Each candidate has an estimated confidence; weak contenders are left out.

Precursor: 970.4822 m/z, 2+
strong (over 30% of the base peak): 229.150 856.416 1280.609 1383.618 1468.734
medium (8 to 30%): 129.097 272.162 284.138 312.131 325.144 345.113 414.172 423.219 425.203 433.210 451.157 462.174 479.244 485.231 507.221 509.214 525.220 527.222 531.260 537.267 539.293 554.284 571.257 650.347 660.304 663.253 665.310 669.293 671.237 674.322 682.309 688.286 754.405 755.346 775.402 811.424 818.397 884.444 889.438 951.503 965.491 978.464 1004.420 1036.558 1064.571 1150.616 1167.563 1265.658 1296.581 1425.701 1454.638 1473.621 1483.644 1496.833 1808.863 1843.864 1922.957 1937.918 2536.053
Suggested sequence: LPWGGRSPGGVSESEAGSPL, highly likely
Intensity explained: 32%
Bonds covered: 6 of 19
Source protein: Interleukin-21 receptor (IL21R, Q9HBE5)
Location: 463-482
Taxon: Homo sapiens
Precursor neutral mass: 1938.950 Da
What each peak is:
y2	229.150
internal PWGGR	554.284
b6-17	650.347
y7	660.304
b7	754.405
b16-18^2	775.402
b18^2	856.416
b10	965.491
a11	1036.558
b11	1064.571
b13	1280.609
y16-18	1468.734
b19	1808.863

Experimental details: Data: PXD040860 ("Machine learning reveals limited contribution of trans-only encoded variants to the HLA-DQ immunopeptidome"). This one is from Homo sapiens. Recorded for this sample: run type: fraction series; strain: IHW09031; material: HLA-homozygous B lymphoblastoid cells; medium: RPMI with 15% fetal bovine serum and sodium pyruvate; extract: HLA-DQ-bound peptides (SPVL3 antibody affinity eluate); fraction: RP-HPLC fraction 21. The samples were not digested with a protease. Instrument for these spectra: TripleTOF 5600.